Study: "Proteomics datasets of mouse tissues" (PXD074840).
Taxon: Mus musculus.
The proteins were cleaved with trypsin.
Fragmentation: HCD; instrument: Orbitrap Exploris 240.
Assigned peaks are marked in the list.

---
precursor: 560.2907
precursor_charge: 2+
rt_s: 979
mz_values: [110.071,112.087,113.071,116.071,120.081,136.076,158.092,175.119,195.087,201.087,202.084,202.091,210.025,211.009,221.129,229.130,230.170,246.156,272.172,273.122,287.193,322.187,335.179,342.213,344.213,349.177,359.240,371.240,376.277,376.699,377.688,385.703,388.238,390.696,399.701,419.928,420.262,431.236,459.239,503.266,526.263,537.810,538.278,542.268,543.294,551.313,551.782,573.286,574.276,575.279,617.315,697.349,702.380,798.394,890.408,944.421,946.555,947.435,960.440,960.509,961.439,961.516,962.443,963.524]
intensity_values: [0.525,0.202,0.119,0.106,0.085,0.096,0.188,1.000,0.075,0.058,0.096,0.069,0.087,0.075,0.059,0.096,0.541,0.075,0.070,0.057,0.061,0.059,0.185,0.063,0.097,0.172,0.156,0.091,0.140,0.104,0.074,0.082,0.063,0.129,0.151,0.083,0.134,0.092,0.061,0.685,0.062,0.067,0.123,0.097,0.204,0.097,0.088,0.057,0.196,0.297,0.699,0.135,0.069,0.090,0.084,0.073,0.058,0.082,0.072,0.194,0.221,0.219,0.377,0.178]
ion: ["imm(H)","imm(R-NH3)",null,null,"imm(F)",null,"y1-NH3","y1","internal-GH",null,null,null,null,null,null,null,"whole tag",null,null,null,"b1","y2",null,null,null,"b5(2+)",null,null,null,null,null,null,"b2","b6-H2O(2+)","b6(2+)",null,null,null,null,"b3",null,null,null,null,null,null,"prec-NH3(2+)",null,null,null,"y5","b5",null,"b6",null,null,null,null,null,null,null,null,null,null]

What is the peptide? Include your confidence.
(+229.16)-GTDGHTFR
Probability correct: 99%

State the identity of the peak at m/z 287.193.
Assignment for m/z 287.193: b1, i.e. the first residue (G), charge 1+.

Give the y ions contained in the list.
y1, y2 and y5.

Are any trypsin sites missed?
None present.